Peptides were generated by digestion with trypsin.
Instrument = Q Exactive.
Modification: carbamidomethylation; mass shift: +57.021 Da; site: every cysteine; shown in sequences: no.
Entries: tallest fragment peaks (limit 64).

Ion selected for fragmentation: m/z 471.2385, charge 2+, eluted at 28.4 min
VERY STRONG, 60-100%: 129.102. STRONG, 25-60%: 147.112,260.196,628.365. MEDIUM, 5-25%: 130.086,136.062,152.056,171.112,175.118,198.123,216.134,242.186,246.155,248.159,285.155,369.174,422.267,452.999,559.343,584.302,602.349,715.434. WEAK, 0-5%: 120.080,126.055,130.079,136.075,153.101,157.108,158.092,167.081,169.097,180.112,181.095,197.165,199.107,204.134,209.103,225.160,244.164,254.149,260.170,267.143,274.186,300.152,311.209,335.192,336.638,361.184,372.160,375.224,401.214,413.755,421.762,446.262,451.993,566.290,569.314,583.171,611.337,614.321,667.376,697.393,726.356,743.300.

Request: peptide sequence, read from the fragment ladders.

Converting the precursor at m/z 471.2385 (2+) to neutral mass gives 940.462 Da.

y series, C-terminal end first, starting from the mass of water plus a proton (19.018):
y1 147.112: +128.094 = K
y2 260.196: +113.084 = L/I
y3 375.224: +115.028 = D
y4 446.262: +71.038 = A
y5 559.343: +113.081 = L/I
Taking the last y ion from MH+ leaves 382.13 = an unresolved gap

These singly charged ions give only part of the sequence: {382.13}LADLK. Each L may be isoleucine.

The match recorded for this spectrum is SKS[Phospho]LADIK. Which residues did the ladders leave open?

SKS[Phospho] accounts for the 382.13 gap (calc. 382.125).
The peptide's calculated mass is 940.463 Da.

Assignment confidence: 0.98
Ion assignments:
129.102 → y1-H2O
130.086 → y1-NH3
147.112 → y1
198.123 → b2-H2O
199.107 → b2-NH3
216.134 → b2
242.186 → y2-H2O
260.196 → y2
285.155 → b3-H3PO4
300.152 → internal-LAD
375.224 → y3
446.262 → y4
559.343 → y5
584.302 → b6-H3PO4
628.365 → y6-H3PO4
697.393 → b7-H3PO4